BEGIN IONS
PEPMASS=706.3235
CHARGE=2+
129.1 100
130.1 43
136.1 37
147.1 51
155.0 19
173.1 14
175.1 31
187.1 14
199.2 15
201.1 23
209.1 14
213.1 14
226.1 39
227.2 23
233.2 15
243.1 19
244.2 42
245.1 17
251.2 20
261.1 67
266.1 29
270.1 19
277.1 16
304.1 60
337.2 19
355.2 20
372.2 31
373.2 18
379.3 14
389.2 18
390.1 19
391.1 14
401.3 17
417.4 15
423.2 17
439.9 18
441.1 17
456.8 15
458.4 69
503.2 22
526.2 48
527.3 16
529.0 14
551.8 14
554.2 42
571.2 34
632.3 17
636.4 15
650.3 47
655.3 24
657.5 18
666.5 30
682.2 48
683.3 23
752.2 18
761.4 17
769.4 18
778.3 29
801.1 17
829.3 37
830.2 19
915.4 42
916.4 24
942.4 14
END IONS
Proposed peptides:
1. S(ph)CLLHQFIENK, probability 0.99
PTMs: phosphorylation on S1; Molecular formula: C59H95N16O20PS; Error: -3.0 ppm; Intensity explained: 34%; Protein match: Ras-related protein Rab-4B (Rab4b, Q91ZR1); Protein's organism: Mus musculus
Ions assigned:
- y1-H2O, 129.1
- y7 2+, 458.4
- y2, 261.1
- y1, 147.1
- y5, 650.3
- y7, 915.4
- y9 2+, 571.2
- y6, 778.3
- y7 M+1, 916.4
- y4, 503.2
- y3, 390.1
- y2-H2O or a2, 243.1
- precursor-H3PO4 2+, 657.5
- y6-NH3, 761.4
- y5-H2O, 632.3
- b2-H3PO4, 173.1

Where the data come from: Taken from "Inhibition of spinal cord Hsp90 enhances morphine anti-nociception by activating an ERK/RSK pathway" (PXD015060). The sample material stems from Mus musculus. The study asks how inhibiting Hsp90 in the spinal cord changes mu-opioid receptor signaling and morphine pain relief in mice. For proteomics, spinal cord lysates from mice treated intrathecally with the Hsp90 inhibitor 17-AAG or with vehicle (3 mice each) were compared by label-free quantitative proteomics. The sample: material: spinal cord lysate; extract: SDS-PAGE gel slice, in-gel trypsin digest. Data were collected on Orbitrap Fusion Lumos. Fragments were measured at unit resolution, so match them within 0.5 m/z.